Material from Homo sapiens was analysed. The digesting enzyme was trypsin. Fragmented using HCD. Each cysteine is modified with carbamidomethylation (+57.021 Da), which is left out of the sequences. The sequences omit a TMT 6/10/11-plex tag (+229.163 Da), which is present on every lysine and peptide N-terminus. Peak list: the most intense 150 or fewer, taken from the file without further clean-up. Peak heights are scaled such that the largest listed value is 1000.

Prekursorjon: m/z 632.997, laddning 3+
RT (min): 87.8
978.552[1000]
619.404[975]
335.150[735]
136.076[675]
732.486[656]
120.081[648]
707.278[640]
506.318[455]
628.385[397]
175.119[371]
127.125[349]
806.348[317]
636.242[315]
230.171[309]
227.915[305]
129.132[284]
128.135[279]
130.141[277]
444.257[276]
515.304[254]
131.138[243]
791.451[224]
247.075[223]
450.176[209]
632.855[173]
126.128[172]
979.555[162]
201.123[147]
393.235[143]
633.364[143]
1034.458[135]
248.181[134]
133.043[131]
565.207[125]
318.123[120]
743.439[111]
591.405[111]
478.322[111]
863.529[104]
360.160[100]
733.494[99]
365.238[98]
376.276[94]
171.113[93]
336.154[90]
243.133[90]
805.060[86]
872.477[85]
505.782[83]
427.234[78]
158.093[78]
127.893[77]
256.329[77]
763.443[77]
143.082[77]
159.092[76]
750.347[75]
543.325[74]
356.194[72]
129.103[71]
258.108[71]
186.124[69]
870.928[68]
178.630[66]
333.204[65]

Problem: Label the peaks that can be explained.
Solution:
| m/z | ion |
|---|---|
| 126.128 | reporter |
| 127.125 | reporter |
| 128.135 | reporter |
| 129.132 | reporter |
| 130.141 | reporter |
| 131.138 | reporter |
| 133.043 | imm(C(cam)) |
| 136.076 | imm(Y) |
| 143.082 | int. AA |
| 158.093 | y1-17 |
| 171.113 | int. VA |
| 175.119 | y1 |
| 230.171 | cleaved tag |
| 247.075 | int. MD |
| 258.108 | int. AAD |
| 318.123 | y2-17 |
| 335.150 | y2 |
| 336.154 | y2 13C |
| 360.160 | int. LMD |
| 365.238 | a1 |
| 393.235 | b1 |
| 450.176 | y3 |
| 478.322 | a2 |
| 506.318 | b2 |
| 565.207 | y4 |
| 591.405 | a3 |
| 619.404 | b3 |
| 636.242 | y5 |
| 707.278 | y6 |
| 732.486 | b4 |
| 733.494 | b4 13C |
| 806.348 | y7 |
| 863.529 | b5 |
| 978.552 | b6 |
| 979.555 | b6 13C |
| 1034.458 | y9 |

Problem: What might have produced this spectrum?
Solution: YILLMDIVAADDCR
Confidence in the match: confident
Alternative assignments: none found

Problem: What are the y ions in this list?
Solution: y1, y2, y3, y4, y5, y6, y7 and y9.